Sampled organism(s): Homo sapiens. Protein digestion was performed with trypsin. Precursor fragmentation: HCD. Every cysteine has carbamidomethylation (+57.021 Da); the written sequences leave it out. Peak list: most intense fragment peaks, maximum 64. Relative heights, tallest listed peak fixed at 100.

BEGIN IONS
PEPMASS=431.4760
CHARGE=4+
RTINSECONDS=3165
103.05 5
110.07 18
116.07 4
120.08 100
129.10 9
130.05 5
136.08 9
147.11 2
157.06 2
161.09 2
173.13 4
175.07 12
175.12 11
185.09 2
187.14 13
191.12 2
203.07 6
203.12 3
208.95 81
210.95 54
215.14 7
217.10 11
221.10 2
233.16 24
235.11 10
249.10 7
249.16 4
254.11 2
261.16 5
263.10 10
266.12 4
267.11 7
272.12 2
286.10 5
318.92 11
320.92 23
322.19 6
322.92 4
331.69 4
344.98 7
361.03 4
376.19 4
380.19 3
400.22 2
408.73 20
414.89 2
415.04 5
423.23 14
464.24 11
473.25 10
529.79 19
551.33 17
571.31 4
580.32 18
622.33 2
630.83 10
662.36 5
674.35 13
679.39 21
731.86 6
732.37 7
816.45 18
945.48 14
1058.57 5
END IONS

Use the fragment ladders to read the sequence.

For precursor m/z 431.4760 and charge 4+: neutral mass 1721.875 Da.

y-ion ladder, read starting at the C-terminus, from H2O plus a proton (19.018):
y1 175.12: +156.10 = R
y2 322.19: +147.07 = F
y3 423.23: +101.04 = T
y4 551.33: +128.10 = K
y5 679.39: +128.06 = Q
y6 816.45: +137.06 = H
y7 945.48: +129.03 = E
y8 1058.57: +113.09 = L/I
Between the last y ion and the whole peptide (MH+): 664.31 = a gap, not read here

b series read N-terminus first; origin at a proton (1.007):
b2 261.16: +260.15 = a gap (could be F + L/I, in either order)
b3 376.19: +115.03 = D

Across the two ladders, b 376.19 to the complement of y 1058.57: 289.13 = a gap, not read here

Partial sequence: {260.15}D{289.13}LEHQKTFR. Read L as L or I.

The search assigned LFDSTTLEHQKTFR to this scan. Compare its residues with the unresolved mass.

Gap 260.15 -> LF (260.152)
Gap 289.13 -> STT (289.127)
Total: 1721.874 Da calculated, 1721.875 Da from the precursor.

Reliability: high
Matched peaks: y1 at 175.12; y2 at 322.19; y3 at 423.23; y4 at 551.33; y5 at 679.39; y6 at 816.45; y6^2 at 408.73; y7 at 945.48; y7^2 at 473.25; y8 at 1058.57; y8^2 at 529.79; y9^2 at 580.32; y10^2 at 630.83; y11^2 at 674.35; y12^2 at 731.86; b2 at 261.16; b3 at 376.19; y5-NH3 at 662.36; y5-NH3^2 at 331.69; y6-NH3^2 at 400.22; y7-H2O^2 at 464.24; y9-H2O^2 at 571.31; y10-NH3^2 at 622.33; a2 at 233.16; internal-DS-CO at 175.07; internal-TL-CO at 187.14; internal-DS at 203.07; internal-TL at 215.14; internal-FD-CO at 235.11; internal-EH-H2O at 249.10; internal-FD at 263.10; internal-HQ at 266.12; internal-EH at 267.11; internal-LEH at 380.19; imm H at 110.07; imm F at 120.08; y12^2+i at 732.37